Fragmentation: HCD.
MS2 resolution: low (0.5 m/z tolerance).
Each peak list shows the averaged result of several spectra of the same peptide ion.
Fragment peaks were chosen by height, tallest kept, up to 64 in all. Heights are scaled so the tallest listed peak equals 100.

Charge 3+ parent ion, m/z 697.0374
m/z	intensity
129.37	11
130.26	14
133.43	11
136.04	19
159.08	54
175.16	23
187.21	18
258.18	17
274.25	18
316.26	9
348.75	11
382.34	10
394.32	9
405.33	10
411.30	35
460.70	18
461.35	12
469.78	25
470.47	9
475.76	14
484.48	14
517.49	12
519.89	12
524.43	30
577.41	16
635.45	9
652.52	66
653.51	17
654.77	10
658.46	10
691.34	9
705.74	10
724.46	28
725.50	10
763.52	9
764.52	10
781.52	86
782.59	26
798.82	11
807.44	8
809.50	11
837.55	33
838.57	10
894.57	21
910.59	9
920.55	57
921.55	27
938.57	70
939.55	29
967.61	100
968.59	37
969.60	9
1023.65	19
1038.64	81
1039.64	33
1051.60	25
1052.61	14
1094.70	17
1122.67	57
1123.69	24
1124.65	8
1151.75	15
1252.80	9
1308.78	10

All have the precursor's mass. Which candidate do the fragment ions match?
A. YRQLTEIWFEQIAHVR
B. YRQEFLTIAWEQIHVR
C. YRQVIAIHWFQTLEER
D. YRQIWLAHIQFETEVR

Chosen: B (YRQEFLTIAWEQIHVR). Matched b and y fragment ions: 4 for A, 21 for B, 3 for C and 3 for D.

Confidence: 99%
Peaks accounted for:
175.16,y_1 +R
274.25,y_2 +V
411.30,y_3 +H
524.43,y_4 +I
652.52,y_5 +Q
781.52,y_6 +E
967.61,y_7 +W
484.48,y_7++
1038.64,y_8 +A
519.89,y_8++
1151.75,y_9 +I
1252.80,y_10 +T
577.41,b_4
724.46,b_5 +F
837.55,b_6 +L
938.57,b_7 +T
469.78,b_7++
1051.60,b_8 +I
1122.67,b_9 +A
1308.78,b_10 +W
394.32,y_3-NH3
635.45,y_5-NH3
763.52,y_6-H2O
764.52,y_6-NH3
920.55,b_7-H2O
517.49,b_8-H2O++
809.50,a_6
910.59,a_7
691.34,precursor-H2O+++
159.08,W immonium
653.51,y_5 isotope
725.50,b_5 isotope
782.59,y_6 isotope
838.57,b_6 isotope
939.55,b_7 isotope
968.59,y_7 isotope
1039.64,y_8 isotope
1052.61,b_8 isotope
1123.69,b_9 isotope